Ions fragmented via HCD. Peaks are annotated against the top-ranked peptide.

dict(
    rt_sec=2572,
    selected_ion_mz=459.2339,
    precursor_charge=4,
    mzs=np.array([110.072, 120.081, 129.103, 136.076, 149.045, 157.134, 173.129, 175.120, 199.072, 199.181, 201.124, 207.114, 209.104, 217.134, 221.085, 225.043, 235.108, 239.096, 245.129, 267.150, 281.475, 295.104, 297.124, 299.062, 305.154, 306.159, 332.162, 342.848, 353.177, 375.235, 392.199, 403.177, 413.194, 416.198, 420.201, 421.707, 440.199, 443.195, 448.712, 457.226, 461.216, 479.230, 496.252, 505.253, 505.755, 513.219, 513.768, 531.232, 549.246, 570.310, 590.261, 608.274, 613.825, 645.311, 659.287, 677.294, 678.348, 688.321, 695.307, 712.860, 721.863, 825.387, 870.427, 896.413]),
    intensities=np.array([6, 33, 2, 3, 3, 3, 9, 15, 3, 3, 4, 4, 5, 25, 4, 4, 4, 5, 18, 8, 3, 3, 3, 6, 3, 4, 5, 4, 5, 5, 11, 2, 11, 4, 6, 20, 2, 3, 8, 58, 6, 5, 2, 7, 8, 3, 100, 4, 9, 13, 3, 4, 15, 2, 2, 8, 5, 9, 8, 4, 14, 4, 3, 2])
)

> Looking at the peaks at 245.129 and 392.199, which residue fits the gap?
The gap is 147.070, which matches phenylalanine (F), residue mass 147.068.

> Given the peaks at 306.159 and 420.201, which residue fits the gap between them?
gap=114.042; residue=asparagine (N); residue mass=114.043

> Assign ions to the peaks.
y1 +R 175.120, y2 +M 306.159, y3 +N 420.201, y4 +E 549.246, y5^2 +R 353.177, y6^2 +H 421.707, y6^3 281.475, y7^2 +A 457.226, y7^3 305.154, y8^2 +L 513.768, y8^3 342.848, y9^2 +I 570.310, y10^2 +S 613.825, y11^2 +E 678.348, y12^2 +S 721.863, b2 +PF 245.129, b3 +F 392.199, b4 +S 479.230, b5 +E 608.274, b6 +S 695.307, y3-NH3 403.177, y4-H2O 531.232, y5-NH3 688.321, y6-NH3 825.387, y6-NH3^2 413.194, y7-NH3 896.413, y7-NH3^2 448.712, y8-NH3^2 505.253, y12-H2O^2 712.860, b4-H2O 461.216, b5-H2O 590.261, b6-H2O 677.294, a2 217.134, int SI-CO 173.129, int SI 201.124, int FS-CO 207.114, int AH 209.104, int FS 235.108, immonium H 110.072, immonium F 120.081, y8-NH3^2 13C 505.755

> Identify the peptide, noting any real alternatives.
1. PFFSESILAHRENMR - 99%

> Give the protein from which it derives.
Myeloid leukemia factor 1 (MLF1, P58340), residues 13 to 27.

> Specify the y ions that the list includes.
y1, y2, y3, y4, y5, y6, y7, y8, y9, y10, y11 and y12.

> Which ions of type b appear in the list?
b2, b3, b4, b5 and b6.

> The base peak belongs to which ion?
m/z 513.768 = y8^2; the last 8 residues (LAHRENMR), charge 2+.